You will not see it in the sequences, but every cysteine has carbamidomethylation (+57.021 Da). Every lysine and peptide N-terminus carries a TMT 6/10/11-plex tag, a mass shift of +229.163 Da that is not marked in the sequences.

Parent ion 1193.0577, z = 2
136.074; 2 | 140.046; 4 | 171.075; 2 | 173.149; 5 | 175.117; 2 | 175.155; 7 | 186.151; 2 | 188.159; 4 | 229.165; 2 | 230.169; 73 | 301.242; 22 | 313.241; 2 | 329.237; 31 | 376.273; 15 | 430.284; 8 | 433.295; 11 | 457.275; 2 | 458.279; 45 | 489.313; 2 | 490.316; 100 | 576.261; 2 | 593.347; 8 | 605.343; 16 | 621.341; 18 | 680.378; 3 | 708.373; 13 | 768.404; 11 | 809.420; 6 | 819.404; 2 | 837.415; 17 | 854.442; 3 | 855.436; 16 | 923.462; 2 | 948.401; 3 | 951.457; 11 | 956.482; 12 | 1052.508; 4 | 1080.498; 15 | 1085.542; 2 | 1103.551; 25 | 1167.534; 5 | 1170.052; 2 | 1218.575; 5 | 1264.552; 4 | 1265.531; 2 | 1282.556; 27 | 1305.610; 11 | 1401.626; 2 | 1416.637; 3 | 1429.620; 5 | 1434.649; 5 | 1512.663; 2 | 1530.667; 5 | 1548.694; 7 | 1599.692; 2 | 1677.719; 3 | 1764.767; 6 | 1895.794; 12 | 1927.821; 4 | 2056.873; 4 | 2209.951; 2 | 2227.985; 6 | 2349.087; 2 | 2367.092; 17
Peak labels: {"136.074": "immonium Y", "230.169": "whole tag", "301.242": "a1", "329.237": "b1", "376.273": "y1", "430.284": "a2", "433.295": "y2", "458.279": "b2", "490.316": "y3", "593.347": "a3", "605.343": "y4", "621.341": "b3", "680.378": "a4", "708.373": "b4", "768.404": "y5", "809.420": "a5", "819.404": "b5-18", "837.415": "b5", "855.436": "y6", "923.462": "a6", "951.457": "b6", "956.482": "y7", "1052.508": "a7", "1080.498": "b7", "1085.542": "y8-18", "1103.551": "y8", "1167.534": "b8", "1218.575": "y9", "1264.552": "b9-18", "1265.531": "b9-17", "1282.556": "b9", "1305.610": "y10", "1401.626": "a10", "1416.637": "y11-18", "1429.620": "b10", "1434.649": "y11", "1512.663": "b11-18", "1530.667": "b11", "1548.694": "y12", "1599.692": "b12-18", "1764.767": "y14", "1895.794": "b14", "1927.821": "y15", "2056.873": "y16"}
Likeliest peptide: VEYSENESDFTSYDGGK (high)
Theoretical neutral mass: 2384.1062 Da
Error: -2.2 ppm
Explained intensity: 89%
Neutral mass: 2384.101 Da

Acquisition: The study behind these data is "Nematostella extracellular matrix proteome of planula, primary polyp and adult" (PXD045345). Species: Nematostella vectensis. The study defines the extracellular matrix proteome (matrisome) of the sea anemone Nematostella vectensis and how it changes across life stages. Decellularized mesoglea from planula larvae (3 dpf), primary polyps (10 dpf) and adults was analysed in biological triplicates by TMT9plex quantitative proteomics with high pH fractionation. Sample details: material: decellularized mesoglea (extracellular matrix). The proteins were cleaved with trypsin. Instrument = Q Exactive.